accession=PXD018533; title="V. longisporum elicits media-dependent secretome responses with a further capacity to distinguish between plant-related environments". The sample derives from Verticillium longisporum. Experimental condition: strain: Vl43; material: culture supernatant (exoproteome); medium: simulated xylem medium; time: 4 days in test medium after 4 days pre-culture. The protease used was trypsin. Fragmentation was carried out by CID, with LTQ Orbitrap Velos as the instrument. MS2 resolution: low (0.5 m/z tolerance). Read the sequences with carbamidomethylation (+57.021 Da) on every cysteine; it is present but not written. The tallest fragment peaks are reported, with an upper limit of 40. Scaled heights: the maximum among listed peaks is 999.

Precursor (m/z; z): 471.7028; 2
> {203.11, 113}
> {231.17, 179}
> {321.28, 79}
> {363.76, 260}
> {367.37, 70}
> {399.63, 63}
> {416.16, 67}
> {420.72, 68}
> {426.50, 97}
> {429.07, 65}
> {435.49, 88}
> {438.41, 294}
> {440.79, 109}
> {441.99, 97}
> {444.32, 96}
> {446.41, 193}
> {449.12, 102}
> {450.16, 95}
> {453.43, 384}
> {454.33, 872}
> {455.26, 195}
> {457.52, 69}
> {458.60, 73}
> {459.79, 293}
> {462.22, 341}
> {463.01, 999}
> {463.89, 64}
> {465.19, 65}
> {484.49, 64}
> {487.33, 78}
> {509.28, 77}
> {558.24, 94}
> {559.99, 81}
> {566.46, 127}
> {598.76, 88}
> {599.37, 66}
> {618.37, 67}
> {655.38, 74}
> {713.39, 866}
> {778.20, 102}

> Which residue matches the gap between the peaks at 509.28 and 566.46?
The peaks are 57.18 apart, matching glycine (G) with residue mass 57.02.

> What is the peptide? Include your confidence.
1) ESCGAAGYK (secure)

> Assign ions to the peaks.
463.01 is parent-H2O²⁺, 438.41 is y4, 363.76 is y7²⁺, 566.46 is y6, 778.20 is b8-H2O, 558.24 is b6-H2O, 487.33 is b5-H2O, 509.28 is y5, 367.37 is y3, 416.16 is b4-H2O